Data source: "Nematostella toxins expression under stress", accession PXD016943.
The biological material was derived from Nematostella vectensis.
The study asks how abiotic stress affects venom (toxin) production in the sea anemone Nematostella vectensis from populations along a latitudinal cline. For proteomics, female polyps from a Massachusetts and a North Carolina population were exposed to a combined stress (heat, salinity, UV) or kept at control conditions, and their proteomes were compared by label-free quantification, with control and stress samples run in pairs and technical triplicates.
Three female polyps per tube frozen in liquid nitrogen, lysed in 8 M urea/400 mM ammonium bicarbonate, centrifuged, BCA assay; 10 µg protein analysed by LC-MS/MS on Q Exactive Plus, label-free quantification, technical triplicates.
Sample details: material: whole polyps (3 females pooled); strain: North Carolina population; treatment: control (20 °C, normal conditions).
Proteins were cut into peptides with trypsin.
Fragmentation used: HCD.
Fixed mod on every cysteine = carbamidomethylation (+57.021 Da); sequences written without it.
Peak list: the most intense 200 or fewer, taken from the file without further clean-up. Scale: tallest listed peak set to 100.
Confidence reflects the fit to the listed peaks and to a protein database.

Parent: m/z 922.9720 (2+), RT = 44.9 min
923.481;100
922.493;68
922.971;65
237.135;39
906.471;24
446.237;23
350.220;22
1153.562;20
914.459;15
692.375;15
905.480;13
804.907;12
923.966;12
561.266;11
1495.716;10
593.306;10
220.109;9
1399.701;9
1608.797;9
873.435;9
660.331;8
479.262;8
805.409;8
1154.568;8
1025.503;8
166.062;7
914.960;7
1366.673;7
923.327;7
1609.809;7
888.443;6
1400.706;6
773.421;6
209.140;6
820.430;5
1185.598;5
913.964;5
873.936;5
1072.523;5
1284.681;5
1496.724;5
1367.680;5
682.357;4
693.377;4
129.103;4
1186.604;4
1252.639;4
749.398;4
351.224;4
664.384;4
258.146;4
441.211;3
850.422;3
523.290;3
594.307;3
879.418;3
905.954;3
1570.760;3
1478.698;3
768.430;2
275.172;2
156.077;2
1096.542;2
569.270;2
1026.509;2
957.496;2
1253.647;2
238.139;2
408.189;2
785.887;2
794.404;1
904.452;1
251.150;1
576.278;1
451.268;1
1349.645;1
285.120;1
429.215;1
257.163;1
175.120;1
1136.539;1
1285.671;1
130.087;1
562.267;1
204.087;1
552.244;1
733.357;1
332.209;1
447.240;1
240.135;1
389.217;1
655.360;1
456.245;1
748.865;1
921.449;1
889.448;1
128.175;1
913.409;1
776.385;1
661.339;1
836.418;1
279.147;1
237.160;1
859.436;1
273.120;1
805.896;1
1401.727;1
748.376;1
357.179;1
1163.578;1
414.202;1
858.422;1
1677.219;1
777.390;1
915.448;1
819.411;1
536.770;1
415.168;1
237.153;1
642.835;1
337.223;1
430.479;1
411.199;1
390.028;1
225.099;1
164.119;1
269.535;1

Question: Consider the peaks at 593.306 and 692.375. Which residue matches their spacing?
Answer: The residue mass of valine (V) is 99.068, which matches the gap of 99.069.

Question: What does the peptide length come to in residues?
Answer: The peptide is 17 residues long.

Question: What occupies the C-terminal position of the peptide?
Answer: K (lysine).

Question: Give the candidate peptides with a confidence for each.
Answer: VHLENVGAHDIVDGNQK (almost certain, 99%)

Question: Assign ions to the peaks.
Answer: 129.103 = y1-H2O, 130.087 = y1-NH3, 209.140 = a2, 237.135 = b2, 238.139 = b2 M+1, 251.150 = internal HL, 257.163 = y2-H2O, 258.146 = y2-NH3, 275.172 = y2, 332.209 = b3-H2O, 350.220 = b3, 351.224 = b3 M+1, 357.179 = internal LEN, 389.217 = y3, 429.215 = y4-NH3, 446.237 = y4, 447.240 = y4 M+1, 451.268 = a4, 456.245 = internal LENV, 479.262 = b4, 536.770 = b10^2+, 561.266 = y5, 562.267 = y5 M+1, 576.278 = b5-NH3, 593.306 = b5, 594.307 = b5 M+1, 642.835 = b12^2+, 660.331 = y6, 661.339 = y6 M+1, 664.384 = a6, 692.375 = b6, 693.377 = b6 M+1, 749.398 = b7, 773.421 = y7, 785.887 = b15^2+, 804.907 = y15^2+, 805.409 = y15^2+ M+1, 820.430 = b8, 873.435 = y16^2+, 873.936 = y16^2+ M+1, 888.443 = y8, 889.448 = y8 M+1, 913.964 = prec-H2O^2+, 914.459 = prec-NH3^2+, 914.960 = prec-NH3^2+ M+1, 922.971 = prec^2+, 957.496 = b9, 1025.503 = y9, 1026.509 = y9 M+1, 1072.523 = b10, 1096.542 = y10, 1136.539 = y11-NH3, 1153.562 = y11, 1154.568 = y11 M+1, 1185.598 = b11, 1186.604 = b11 M+1, 1252.639 = y12, 1253.647 = y12 M+1, 1284.681 = b12, 1349.645 = y13-NH3, 1366.673 = y13, 1367.680 = y13 M+1, 1399.701 = b13, 1400.706 = b13 M+1, 1478.698 = y14-NH3, 1495.716 = y14, 1496.724 = y14 M+1, 1570.760 = b15, 1608.797 = y15, 1609.809 = y15 M+1

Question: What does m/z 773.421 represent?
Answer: m/z 773.421: y7, the last 7 residues (IVDGNQK), charge 1+.